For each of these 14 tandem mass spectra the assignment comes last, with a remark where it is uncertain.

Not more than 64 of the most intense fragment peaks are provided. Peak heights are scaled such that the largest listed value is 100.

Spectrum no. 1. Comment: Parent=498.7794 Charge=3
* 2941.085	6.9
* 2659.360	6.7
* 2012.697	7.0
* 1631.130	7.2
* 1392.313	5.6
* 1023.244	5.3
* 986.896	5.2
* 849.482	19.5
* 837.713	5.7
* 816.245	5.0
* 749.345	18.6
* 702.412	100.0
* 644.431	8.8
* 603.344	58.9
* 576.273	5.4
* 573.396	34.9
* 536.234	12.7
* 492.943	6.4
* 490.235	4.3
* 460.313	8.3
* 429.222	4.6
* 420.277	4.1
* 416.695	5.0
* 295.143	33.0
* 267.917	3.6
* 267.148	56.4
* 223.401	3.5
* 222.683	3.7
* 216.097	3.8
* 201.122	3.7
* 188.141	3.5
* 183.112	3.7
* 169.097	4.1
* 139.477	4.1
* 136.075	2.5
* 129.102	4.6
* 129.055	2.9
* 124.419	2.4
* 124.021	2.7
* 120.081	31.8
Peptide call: not identified
Measured neutral mass: 1493.316 Da

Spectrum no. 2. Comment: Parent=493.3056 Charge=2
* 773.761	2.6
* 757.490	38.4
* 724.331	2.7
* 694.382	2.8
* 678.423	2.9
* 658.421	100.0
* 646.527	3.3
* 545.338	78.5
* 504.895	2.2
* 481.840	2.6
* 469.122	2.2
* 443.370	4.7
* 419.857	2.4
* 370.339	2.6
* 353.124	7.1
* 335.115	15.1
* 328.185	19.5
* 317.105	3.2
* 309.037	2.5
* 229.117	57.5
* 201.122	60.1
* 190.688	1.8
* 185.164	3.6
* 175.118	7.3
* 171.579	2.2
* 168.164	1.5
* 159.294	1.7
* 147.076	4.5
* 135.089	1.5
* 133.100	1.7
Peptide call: DLVLGTLVR (75%); else anything else (25%)
Measured neutral mass: 984.597 Da
Peaks accounted for: 175.118 is y1; 201.122 is a2; 229.117 is b2; 328.185 is b3; 545.338 is y5; 658.421 is y6; 757.490 is y7

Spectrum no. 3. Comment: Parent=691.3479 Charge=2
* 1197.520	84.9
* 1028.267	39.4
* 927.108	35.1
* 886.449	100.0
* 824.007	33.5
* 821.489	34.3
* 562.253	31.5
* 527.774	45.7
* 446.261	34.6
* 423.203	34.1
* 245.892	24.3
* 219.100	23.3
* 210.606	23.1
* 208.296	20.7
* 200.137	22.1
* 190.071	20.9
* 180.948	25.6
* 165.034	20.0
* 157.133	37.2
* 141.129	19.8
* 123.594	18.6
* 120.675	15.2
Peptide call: not identified
Measured neutral mass: 1380.681 Da

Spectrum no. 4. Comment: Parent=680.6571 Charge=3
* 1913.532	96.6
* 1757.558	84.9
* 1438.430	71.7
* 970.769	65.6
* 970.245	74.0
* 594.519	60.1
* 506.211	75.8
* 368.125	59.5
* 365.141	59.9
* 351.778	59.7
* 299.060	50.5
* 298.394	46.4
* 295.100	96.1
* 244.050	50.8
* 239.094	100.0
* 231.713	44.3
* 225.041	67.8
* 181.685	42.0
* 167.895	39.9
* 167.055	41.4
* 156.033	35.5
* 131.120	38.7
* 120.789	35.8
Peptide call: no reliable match
Measured neutral mass: 2038.949 Da

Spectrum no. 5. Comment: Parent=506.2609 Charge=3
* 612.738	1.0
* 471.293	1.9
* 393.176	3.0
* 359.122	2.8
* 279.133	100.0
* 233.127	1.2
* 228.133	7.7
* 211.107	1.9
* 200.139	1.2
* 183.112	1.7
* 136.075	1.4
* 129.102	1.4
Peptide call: unknown
Measured neutral mass: 1515.761 Da

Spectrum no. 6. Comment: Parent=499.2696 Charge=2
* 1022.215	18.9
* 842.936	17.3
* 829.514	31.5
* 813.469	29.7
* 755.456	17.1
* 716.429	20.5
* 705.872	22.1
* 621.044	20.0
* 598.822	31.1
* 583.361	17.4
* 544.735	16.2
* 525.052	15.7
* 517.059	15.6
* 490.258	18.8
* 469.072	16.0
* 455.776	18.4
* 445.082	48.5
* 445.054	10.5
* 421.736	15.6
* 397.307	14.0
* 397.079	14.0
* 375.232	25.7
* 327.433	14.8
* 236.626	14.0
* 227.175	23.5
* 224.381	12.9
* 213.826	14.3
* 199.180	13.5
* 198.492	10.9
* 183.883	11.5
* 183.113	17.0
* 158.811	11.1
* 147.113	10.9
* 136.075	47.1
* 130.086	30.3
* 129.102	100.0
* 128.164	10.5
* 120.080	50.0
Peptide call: no peptide assigned
Measured neutral mass: 996.525 Da

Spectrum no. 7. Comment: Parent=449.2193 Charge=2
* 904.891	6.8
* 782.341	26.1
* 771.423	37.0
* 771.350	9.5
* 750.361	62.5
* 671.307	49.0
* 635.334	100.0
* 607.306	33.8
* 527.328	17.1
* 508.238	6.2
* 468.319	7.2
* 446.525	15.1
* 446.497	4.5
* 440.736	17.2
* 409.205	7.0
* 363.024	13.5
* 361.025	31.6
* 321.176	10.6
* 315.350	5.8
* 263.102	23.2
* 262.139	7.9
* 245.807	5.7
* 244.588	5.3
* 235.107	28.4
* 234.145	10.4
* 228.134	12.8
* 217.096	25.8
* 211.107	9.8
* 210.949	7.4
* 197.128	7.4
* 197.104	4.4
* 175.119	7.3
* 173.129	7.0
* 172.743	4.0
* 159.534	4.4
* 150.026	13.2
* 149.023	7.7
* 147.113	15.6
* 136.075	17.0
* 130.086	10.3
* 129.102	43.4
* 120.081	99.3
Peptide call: FDSINSSK (80%); else anything else (20%)
Measured neutral mass: 896.424 Da
Peaks accounted for: 120.081 is imm. F; 129.102 is y1-H2O; 130.086 is y1-NH3; 147.113 is y1; 228.134 is internal-IN; 234.145 is y2; 235.107 is a2; 263.102 is b2; 321.176 is y3; 635.334 is y6; 750.361 is y7

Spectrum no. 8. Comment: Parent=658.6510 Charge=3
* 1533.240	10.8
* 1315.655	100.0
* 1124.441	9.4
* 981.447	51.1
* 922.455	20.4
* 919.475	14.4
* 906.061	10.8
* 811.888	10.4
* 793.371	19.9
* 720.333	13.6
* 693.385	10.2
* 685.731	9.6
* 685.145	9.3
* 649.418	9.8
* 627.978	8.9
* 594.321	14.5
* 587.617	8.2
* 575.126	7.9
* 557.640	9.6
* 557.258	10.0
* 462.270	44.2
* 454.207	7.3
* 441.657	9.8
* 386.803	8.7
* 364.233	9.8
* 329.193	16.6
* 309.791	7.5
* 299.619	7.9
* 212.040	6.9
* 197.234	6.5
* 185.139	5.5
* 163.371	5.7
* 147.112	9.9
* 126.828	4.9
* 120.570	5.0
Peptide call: IHITEVNDASTSDEPFAK (90%)
Monoisotopic mass: 1972.9378 Da | Measured neutral mass: 1972.931 Da | Residues the ladder does not order: I1-I3, T4-E5, N7-D8, S10-T11, S12-E14, P15-A17
Peaks accounted for: 147.112 is y1; 364.233 is b3; 462.270 is y4; 594.321 is b5; 693.385 is b6; 793.371 is y7; 922.455 is b8; 981.447 is y9

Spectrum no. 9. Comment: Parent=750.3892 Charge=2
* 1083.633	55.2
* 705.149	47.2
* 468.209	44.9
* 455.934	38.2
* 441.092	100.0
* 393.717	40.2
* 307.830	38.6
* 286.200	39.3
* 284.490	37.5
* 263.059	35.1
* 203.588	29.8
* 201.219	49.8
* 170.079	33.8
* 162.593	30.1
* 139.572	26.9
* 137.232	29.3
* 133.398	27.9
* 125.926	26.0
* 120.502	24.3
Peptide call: EAESNRIVVEPEK (35%); else anything else (65%)
Measured neutral mass: 1498.764 Da
Peaks accounted for: 1083.633 is y9

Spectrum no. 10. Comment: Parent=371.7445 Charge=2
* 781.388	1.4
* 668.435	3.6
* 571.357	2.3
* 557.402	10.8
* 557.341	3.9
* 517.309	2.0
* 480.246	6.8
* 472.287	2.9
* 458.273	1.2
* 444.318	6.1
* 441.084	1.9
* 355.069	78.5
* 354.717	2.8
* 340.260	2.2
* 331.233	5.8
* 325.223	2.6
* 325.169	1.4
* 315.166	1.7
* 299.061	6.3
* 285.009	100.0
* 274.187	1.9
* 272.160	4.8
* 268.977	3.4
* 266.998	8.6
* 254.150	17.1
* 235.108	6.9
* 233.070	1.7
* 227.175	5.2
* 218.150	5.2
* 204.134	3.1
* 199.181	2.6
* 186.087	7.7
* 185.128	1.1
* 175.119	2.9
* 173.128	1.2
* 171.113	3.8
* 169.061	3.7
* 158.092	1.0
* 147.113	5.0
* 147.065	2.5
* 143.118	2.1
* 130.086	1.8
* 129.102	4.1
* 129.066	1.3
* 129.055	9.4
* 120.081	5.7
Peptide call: GQLLLAK (90%)
Monoisotopic mass: 741.4749 Da | Measured neutral mass: 741.474 Da | Residues the ladder does not order: G1-Q2
Peaks accounted for: 129.102 is y1-H2O; 130.086 is y1-NH3; 147.113 is y1; 158.092 is a2; 169.061 is b2-NH3; 186.087 is b2; 218.150 is y2; 331.233 is y3; 444.318 is y4; 557.402 is y5; 668.435 is y6-NH3

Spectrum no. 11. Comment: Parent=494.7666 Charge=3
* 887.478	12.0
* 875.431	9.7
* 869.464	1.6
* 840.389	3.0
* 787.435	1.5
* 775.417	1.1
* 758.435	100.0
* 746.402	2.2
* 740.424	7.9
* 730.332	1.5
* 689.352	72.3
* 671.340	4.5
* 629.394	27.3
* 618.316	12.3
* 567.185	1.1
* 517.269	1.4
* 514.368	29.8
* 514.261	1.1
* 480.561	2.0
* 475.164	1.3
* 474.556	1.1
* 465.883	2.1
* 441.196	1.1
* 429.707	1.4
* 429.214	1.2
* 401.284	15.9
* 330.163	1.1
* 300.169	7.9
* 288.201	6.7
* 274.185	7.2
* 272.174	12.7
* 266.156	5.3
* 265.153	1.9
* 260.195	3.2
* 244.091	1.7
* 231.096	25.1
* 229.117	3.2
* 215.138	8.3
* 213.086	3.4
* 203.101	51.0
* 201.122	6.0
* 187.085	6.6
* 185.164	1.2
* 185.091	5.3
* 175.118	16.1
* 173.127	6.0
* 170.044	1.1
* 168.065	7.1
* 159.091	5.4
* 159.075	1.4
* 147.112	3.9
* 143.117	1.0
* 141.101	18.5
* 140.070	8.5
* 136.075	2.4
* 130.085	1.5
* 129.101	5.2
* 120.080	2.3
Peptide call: unidentified
Measured neutral mass: 1481.278 Da

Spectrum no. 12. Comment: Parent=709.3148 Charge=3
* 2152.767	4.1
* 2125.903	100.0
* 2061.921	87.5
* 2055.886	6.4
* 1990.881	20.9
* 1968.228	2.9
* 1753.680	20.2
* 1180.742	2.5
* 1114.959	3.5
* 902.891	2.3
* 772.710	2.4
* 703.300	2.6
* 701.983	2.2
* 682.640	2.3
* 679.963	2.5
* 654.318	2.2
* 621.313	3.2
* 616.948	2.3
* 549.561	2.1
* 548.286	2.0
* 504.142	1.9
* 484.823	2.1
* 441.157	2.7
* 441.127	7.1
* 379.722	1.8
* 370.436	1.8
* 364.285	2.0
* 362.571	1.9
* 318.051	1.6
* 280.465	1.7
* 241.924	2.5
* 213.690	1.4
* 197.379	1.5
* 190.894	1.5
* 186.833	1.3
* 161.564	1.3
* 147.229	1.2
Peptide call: EEEEPVESGNSAFASQLM[Oxidation]R (30%); else anything else (70%)
Measured neutral mass: 2124.923 Da
Peaks accounted for: 703.300 is p-H2O+++

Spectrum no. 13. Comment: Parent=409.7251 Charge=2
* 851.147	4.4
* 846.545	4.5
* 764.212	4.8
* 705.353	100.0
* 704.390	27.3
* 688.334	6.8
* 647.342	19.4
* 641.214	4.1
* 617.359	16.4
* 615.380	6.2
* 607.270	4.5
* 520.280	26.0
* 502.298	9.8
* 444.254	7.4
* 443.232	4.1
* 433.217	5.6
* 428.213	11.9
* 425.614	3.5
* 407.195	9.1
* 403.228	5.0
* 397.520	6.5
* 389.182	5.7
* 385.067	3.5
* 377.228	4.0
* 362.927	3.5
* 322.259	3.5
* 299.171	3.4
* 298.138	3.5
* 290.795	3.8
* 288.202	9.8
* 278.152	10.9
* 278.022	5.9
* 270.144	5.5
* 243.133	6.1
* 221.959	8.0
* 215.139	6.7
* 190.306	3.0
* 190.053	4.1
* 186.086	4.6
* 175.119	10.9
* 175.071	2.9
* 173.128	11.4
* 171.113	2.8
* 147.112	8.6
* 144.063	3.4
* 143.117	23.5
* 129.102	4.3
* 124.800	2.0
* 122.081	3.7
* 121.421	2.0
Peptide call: LGQLEMK (95%)
Monoisotopic mass: 817.4368 Da | Measured neutral mass: 817.436 Da | Residues the ladder does not order: none
Peaks accounted for: 129.102 is y1-H2O; 143.117 is a2; 147.112 is y1; 171.113 is b2; 186.086 is internal-GQ; 215.139 is internal-LE-CO; 243.133 is internal-LE; 278.152 is y2; 299.171 is b3; 389.182 is y3-H2O; 407.195 is y3; 428.213 is internal-GQLE; 520.280 is y4; 688.334 is y6-NH3; 705.353 is y6

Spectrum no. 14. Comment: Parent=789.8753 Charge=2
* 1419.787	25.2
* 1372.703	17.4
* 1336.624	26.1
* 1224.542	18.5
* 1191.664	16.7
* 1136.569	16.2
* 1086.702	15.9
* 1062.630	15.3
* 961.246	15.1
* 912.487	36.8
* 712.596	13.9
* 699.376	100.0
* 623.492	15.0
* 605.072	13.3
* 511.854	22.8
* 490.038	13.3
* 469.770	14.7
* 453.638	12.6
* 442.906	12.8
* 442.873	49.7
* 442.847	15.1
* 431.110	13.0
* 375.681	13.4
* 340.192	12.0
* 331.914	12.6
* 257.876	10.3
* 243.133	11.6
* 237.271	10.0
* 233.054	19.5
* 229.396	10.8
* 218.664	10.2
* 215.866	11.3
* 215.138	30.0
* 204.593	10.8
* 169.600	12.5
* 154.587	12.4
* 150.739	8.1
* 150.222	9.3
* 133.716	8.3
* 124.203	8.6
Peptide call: unidentified
Measured neutral mass: 1577.736 Da

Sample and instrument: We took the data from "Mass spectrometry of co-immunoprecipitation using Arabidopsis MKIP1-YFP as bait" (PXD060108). Biological source: Arabidopsis thaliana. Soluble leaf proteins immunoprecipitated with anti-YFP µMACS beads; TCA precipitation, microwave trypsin digestion, optional Phoenix cleanup; nanoAcquity C18 90-min gradient, Q Exactive DDA top12 HCD; MaxQuant. The proteins were cleaved with trypsin. Mass spectrometer: Q Exactive. Peaks come from MaxQuant's processed lists, in which most multiply charged fragments are given as 1+.